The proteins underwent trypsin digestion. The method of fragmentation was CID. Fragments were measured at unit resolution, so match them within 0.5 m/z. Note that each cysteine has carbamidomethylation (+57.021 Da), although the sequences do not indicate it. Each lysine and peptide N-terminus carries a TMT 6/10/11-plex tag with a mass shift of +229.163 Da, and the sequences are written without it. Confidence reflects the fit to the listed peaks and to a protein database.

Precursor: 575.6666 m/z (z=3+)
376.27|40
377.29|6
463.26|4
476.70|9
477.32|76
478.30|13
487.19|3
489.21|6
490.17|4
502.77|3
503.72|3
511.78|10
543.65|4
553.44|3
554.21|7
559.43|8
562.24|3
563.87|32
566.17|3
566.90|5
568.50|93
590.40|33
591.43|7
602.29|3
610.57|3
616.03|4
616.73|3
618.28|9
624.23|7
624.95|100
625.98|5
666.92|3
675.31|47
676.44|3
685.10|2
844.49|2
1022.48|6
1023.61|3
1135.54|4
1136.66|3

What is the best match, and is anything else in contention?
* EYLEGSNLITK: 99%

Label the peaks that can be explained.
376.27 -> y1 | 377.29 -> y1 M+1 | 477.32 -> y2 | 478.30 -> y2 M+1 | 502.77 -> b7-H2O²⁺ | 511.78 -> b7²⁺ | 559.43 -> b8-H2O²⁺ | 568.50 -> b8²⁺ | 590.40 -> y3 | 591.43 -> y3 M+1 | 602.29 -> y9²⁺ | 618.28 -> b3-NH3 | 624.95 -> b9²⁺ | 675.31 -> b10²⁺ | 1022.48 -> b7 | 1023.61 -> b7 M+1 | 1135.54 -> b8 | 1136.66 -> b8 M+1